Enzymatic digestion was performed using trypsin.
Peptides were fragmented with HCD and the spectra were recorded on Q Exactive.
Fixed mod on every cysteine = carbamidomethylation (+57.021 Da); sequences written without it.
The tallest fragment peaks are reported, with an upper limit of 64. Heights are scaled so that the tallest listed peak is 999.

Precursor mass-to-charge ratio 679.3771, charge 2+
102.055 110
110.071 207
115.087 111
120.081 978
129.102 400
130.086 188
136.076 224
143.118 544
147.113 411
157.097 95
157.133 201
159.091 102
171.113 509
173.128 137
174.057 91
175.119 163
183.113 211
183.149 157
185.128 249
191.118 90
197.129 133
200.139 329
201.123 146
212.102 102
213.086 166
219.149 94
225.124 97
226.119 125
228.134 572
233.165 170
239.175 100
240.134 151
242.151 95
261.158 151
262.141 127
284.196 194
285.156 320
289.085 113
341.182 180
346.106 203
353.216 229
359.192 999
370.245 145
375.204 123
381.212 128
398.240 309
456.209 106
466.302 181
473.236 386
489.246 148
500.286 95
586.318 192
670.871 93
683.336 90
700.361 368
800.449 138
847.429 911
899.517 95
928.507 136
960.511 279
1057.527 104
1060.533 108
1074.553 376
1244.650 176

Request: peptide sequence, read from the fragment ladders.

Precursor at m/z 679.3771 and 2+, hence neutral mass 1356.740 Da.

y series, read from the C-terminus, beginning at water plus a proton (19.018):
y1 147.113: +128.095 = K
y2 262.141: +115.028 = D
y3 359.192: +97.051 = P
y4 473.236: +114.044 = N
y5 586.318: +113.082 = L/I
y6 700.361: +114.043 = N
y7 847.429: +147.068 = F
y8 960.511: +113.082 = L/I
y9 1074.553: +114.042 = N
y11 1244.650: +170.097 = possibly A + V, or G + L/I
Mass difference, last y ion to MH+: 113.10 = L/I

b ladder, read from the N-terminal end, beginning with a proton (1.007):
b2 171.113: +170.106 = possibly A + V, or G + L/I
b3 284.196: +113.083 = L/I
b4 398.240: +114.044 = N

Joining the ladders at b 171.113 and y 1244.650: 57.01 = G

For the matched peptide, IGLNLFNINPDK, the calculated mass is 1356.740 Da. Note that the steps do not separate L from I.

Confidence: almost certain
Peak annotations:
y1: 147.113
y2: 262.141
y3: 359.192
y4: 473.236
y5: 586.318
y6: 700.361
y7: 847.429
y8: 960.511
y9: 1074.553
y11: 1244.650
b2: 171.113
b3: 284.196
b4: 398.240
y1-H2O: 129.102
y1-NH3: 130.086
y3-H2O: 341.182
y4-NH3: 456.209
y6-NH3: 683.336
y9-NH3: 1057.527
b4-NH3: 381.212
a2: 143.118
a4: 370.245
int. LN-CO: 200.139
int. NP: 212.102
int. PD: 213.086
int. LN: 228.134
int. LF-CO: 233.165
int. LF: 261.158
int. GLN: 285.156
int. NLF: 375.204
int. NLFN: 489.246
Imm-F: 120.081